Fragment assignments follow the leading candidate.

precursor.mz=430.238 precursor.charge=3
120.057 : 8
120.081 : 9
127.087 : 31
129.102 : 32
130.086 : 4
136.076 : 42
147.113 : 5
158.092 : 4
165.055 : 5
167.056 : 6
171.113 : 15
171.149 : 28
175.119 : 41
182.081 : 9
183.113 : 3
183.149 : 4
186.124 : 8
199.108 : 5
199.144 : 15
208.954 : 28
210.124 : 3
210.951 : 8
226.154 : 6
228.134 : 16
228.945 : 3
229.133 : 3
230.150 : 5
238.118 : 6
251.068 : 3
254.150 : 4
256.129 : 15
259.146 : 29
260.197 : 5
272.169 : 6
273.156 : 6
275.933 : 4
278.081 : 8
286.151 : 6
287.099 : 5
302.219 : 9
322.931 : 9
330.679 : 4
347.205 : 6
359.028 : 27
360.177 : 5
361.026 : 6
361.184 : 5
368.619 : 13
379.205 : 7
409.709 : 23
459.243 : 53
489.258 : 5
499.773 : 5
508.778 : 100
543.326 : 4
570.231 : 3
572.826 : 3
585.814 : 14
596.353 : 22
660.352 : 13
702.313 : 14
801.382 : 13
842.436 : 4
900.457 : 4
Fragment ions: 175.119 (y1) | 361.184 (y3) | 259.146 (y4^2+) | 360.177 (y6^2+) | 409.709 (y7^2+) | 459.243 (y8^2+) | 508.778 (y9^2+) | 273.156 (b2) | 158.092 (y1-NH3) | 286.151 (y2-H2O) | 702.313 (y6-NH3) | 801.382 (y7-NH3) | 900.457 (y8-NH3) | 499.773 (y9-H2O^2+) | 585.814 (y10-NH3^2+) | 256.129 (b2-NH3) | 171.149 (internal VV-CO) | 199.144 (internal VV)
Proposed sequence: TK(+43.01)VVVSDRGER
Confidence: 85%
Other contenders: (+43.01)-TKVVVSDRGER 5%
Localization is not certain.
Cleavages seen: 7 of 10
Organism: Salpingoeca rosetta
Observed mass: 1287.692 Da
Residues whose order the peaks leave open: T1-K2, S6-D7, G9-E10

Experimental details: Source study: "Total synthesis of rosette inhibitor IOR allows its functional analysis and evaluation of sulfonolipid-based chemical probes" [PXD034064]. Enzyme: trypsin.